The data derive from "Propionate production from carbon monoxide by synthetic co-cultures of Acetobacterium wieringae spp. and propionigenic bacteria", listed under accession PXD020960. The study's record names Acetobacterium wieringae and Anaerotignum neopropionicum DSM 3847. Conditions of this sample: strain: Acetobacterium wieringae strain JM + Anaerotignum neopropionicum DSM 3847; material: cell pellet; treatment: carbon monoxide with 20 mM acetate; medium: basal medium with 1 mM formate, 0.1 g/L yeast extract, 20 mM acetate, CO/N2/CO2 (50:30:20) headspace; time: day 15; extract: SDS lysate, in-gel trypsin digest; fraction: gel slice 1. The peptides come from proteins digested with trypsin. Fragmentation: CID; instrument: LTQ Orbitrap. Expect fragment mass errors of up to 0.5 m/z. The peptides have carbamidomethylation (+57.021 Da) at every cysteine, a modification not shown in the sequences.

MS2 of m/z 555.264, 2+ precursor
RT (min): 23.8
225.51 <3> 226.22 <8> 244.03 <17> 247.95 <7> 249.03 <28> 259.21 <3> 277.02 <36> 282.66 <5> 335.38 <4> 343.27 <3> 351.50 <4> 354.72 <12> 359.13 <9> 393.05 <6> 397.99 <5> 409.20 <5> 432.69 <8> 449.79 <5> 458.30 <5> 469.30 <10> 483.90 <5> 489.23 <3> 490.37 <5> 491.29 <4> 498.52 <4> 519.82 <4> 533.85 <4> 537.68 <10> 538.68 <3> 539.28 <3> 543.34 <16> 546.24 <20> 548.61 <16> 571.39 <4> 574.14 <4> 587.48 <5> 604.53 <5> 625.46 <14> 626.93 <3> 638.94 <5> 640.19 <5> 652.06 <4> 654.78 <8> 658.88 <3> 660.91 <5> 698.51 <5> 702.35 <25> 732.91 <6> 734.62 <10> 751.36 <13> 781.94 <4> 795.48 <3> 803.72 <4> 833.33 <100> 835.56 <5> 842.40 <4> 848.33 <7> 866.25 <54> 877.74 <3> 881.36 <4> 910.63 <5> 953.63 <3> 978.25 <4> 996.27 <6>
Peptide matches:
1) LYMDEVDPK 99%
Elemental formula: C49H76N10O17S
Calculated monoisotopic mass: 1108.5111 Da
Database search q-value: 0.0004
Protein match: Aldehyde ferredoxin oxidoreductase family protein (FXB42_01365, A0A5D0WVH4)
Location: 41-49
Measured neutral mass: 1108.513 Da
Order not shown by the fragments: D4-E5, P8-K9
Peaks accounted for:
y2: 244.03
a2: 249.03
b2-H2O: 259.21
b2: 277.02
y3: 359.13
y4: 458.30
precursor-H2O^2: 546.24
b5: 652.06
y6: 702.35
b6: 751.36
y7: 833.33
b7-H2O: 848.33
b7: 866.25
y8-H2O: 978.25
y8: 996.27